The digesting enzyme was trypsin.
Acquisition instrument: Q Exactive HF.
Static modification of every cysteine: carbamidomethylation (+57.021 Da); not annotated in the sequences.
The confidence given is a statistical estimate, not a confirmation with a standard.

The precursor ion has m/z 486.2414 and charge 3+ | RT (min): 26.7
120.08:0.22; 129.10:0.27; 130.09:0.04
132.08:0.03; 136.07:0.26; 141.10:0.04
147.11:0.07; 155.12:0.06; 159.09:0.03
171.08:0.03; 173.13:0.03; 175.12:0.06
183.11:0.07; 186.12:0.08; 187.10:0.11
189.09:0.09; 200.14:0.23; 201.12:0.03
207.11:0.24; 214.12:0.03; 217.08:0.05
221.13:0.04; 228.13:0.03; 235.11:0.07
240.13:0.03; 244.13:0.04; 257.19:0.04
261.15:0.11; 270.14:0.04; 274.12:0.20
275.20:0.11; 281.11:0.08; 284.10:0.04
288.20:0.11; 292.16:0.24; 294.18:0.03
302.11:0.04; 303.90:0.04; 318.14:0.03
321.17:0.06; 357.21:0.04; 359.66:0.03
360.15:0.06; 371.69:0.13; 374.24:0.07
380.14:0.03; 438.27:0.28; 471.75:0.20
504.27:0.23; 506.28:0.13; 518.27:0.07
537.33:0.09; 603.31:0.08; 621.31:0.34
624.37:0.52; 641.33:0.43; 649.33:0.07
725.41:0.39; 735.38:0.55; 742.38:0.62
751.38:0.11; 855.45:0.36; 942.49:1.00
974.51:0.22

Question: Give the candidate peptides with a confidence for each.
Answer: DWNVSLTHSELR
Confidence: very strong

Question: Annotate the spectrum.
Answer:
175.12	y1+
288.20	y2+
504.27	y4+
641.33	y5+
321.17	y5++
742.38	y6+
371.69	y6++
942.49	y8+
471.75	y8++
302.11	b2+
244.13	y4-NH3++
284.10	b2-H2O+
274.12	a2+
159.09	immonium W

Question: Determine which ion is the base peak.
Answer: m/z 942.49, ion y8+, the last 8 residues (SLTHSELR), charge 1+.

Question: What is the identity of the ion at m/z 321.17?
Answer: m/z 321.17 = y5++; the last 5 residues (HSELR), charge 2+.

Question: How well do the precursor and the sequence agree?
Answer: The deviation from the calculated m/z of 486.2442 is -5.7 ppm.